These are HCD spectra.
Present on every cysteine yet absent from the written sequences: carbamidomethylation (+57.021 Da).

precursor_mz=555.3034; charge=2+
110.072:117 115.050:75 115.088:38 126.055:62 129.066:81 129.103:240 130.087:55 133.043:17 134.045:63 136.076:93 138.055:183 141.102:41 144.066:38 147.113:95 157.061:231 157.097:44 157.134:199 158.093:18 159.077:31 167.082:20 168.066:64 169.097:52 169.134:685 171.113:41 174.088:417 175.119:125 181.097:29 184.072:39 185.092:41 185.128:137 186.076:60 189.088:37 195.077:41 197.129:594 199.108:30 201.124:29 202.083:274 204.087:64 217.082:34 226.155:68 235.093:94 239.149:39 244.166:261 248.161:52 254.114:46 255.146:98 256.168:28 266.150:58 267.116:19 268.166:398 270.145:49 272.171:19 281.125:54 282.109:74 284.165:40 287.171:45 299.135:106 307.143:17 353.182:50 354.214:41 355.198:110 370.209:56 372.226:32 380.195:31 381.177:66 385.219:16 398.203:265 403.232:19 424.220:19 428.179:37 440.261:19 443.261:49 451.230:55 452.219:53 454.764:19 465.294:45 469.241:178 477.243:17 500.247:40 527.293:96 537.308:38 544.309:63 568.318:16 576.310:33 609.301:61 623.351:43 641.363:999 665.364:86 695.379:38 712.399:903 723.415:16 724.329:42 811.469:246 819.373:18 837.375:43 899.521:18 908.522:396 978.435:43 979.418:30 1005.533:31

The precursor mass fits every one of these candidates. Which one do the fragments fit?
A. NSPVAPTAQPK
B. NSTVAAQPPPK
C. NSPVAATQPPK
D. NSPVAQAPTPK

A; NSPVAPTAQPK. Matches (b and y ions) = 14 for A, 5 for B, 11 for C and 11 for D.

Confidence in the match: near certain
Annotated peaks:
m/z 129.103: y1-18
m/z 130.087: y1-17
m/z 141.102: int. AP-28
m/z 147.113: y1
m/z 157.097: int. SP-28
m/z 167.082: int. SP-18
m/z 169.097: int. AP
m/z 169.134: int. PV-28
m/z 171.113: int. VA
m/z 174.088: a2
m/z 181.097: int. PT-18
m/z 184.072: b2-18
m/z 185.092: int. SP
m/z 197.129: int. PV
m/z 199.108: int. PT
m/z 202.083: b2
m/z 226.155: y2-18
m/z 244.166: y2
m/z 268.166: int. PVA
m/z 270.145: int. APT
m/z 281.125: b3-18
m/z 282.109: b3-17
m/z 299.135: b3
m/z 354.214: y3-18
m/z 355.198: y3-17
m/z 370.209: a4
m/z 372.226: y3
m/z 380.195: b4-18
m/z 381.177: b4-17
m/z 398.203: b4
m/z 443.261: y4
m/z 451.230: b5-18
m/z 452.219: b5-17
m/z 454.764: y9^2
m/z 469.241: b5
m/z 544.309: y5
m/z 623.351: y6-18
m/z 641.363: y6
m/z 695.379: y7-17
m/z 712.399: y7
m/z 811.469: y8
m/z 908.522: y9